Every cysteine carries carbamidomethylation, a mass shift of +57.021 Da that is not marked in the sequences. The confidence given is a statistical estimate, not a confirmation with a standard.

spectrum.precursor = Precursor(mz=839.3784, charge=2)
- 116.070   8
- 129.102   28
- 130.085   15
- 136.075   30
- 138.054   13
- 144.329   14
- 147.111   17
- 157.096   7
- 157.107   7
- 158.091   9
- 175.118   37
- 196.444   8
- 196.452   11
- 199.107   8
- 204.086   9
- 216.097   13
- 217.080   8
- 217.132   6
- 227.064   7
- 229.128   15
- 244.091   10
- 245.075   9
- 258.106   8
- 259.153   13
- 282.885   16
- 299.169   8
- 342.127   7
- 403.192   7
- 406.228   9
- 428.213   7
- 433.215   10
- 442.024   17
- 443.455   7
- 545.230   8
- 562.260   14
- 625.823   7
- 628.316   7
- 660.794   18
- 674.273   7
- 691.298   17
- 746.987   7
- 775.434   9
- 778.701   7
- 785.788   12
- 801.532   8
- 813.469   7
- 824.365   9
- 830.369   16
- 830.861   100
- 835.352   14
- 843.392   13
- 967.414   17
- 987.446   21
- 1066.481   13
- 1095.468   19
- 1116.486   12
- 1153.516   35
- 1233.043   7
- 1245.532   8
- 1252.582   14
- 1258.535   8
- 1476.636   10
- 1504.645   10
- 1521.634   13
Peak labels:
y1: 175.118
y7: 843.392
y9: 987.446
y10: 1116.486
y11: 1245.532
y13: 1521.634
b3: 433.215
b4: 562.260
b5: 691.298
b7: 835.352
b9: 1095.468
b10: 1258.535
y1-H2O: 157.107
y1-NH3: 158.091
y2-NH3: 229.128
y4-NH3: 403.192
b4-NH3: 545.230
b5-NH3: 674.273
parent-H2O++: 830.369
parent-NH3++: 830.861
imm Y: 136.075
Matches:
1) RFEEEGSPYYSSAR (99%)
Elemental formula: C73H104N20O26
Precursor mass error: -0.5 ppm
Matched intensity: 45%
Backbone bonds with an ion: 8 of 13
From protein: Methylcrotonoyl-CoA carboxylase beta chain, mitochondrial (MCCC2, A0A671XJV2)
Protein's organism: Sparus aurata
Neutral mass: 1676.742 Da

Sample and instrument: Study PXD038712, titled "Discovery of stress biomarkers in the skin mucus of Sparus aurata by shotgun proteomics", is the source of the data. The sample was taken from Sparus aurata. Sample details: material: skin mucus; treatment: hypoxia. The protease used was trypsin. Data were collected on Q Exactive.